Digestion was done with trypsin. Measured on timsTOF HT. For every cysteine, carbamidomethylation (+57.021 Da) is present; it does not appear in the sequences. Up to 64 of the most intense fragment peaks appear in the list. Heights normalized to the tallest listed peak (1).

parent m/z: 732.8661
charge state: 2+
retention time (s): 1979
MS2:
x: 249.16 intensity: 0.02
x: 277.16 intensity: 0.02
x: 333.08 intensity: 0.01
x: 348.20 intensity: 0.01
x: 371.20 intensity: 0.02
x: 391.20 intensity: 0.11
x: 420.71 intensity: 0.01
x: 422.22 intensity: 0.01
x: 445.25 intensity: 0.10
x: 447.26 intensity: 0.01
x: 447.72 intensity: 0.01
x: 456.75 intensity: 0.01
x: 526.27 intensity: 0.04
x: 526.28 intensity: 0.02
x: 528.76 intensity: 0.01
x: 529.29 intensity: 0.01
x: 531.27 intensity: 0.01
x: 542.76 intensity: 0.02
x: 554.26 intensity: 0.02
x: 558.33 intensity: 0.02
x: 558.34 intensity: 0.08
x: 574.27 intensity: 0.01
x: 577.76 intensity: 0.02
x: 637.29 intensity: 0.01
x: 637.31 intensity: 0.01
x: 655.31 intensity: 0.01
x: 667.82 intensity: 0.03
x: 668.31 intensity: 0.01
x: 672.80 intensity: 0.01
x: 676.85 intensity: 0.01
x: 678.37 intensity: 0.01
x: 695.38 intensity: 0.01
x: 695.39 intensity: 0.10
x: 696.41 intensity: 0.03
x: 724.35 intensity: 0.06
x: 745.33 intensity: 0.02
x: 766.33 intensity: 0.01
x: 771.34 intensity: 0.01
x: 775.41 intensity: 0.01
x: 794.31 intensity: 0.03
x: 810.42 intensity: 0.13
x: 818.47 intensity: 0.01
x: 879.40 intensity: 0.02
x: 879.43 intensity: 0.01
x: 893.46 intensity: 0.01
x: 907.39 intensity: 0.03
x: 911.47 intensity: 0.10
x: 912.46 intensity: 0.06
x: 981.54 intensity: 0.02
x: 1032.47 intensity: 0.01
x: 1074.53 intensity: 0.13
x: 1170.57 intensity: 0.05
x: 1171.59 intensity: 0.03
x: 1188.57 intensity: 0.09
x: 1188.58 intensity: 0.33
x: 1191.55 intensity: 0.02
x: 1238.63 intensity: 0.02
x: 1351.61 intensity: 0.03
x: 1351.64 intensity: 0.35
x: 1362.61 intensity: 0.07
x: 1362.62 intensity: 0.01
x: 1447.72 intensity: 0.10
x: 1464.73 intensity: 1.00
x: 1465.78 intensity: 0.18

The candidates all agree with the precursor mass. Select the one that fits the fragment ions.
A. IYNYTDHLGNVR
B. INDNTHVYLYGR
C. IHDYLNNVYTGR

Answer: A
Count the b and y ions that match: 15 for A, 1 for B and 1 for C.

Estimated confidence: 99%
Labelled peaks: a2 at 249.16, b2 at 277.16, y6^2+ at 348.20, y3-NH3 at 371.20, b3 at 391.20, internal HLGN at 422.22, y4 at 445.25, y8-NH3^2+ at 447.72, a4 at 526.27, y9-H2O^2+ at 528.76, b4 at 554.26, y5 at 558.34, b5-H2O at 637.29, b5 at 655.31, y11-NH3^2+ at 667.82, y6-NH3 at 678.37, y6 at 695.39, p-NH3^2+ at 724.35, y7 at 810.42, a7 at 879.40, y8-H2O at 893.46, b7 at 907.39, y8 at 911.47, y9 at 1074.53, y10-H2O at 1170.57, y10 at 1188.58, b10 at 1191.55, y11 at 1351.64, p at 1464.73